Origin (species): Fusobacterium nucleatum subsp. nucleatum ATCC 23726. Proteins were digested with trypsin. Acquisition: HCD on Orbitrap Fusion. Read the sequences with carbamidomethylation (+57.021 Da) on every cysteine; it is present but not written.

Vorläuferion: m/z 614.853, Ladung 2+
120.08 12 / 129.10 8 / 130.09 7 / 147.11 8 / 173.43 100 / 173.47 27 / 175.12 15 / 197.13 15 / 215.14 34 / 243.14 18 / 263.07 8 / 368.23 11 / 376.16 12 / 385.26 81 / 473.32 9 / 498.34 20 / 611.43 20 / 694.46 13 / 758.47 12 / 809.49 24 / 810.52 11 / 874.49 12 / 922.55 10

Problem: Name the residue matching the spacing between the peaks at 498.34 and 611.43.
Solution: Delta = 113.09; match: leucine or isoleucine (L/I) (residue mass 113.08).

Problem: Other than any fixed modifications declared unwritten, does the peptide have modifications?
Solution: Yes, as follows: oxidation on M5.

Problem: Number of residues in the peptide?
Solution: It has 10 residues.

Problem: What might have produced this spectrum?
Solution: {"ELLDM[Oxidation]LIPIR": 0.99}

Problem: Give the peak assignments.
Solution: 175.12 -> y1; 215.14 -> a2; 243.14 -> b2; 263.07 -> internal DM[Oxidation]; 368.23 -> y3-NH3; 376.16 -> internal LDM[Oxidation]; 385.26 -> y3; 498.34 -> y4; 611.43 -> y5; 758.47 -> y6; 809.49 -> y7-CH4SO

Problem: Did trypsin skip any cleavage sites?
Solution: None present.

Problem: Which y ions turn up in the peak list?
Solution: y1, y3, y4, y5 and y6.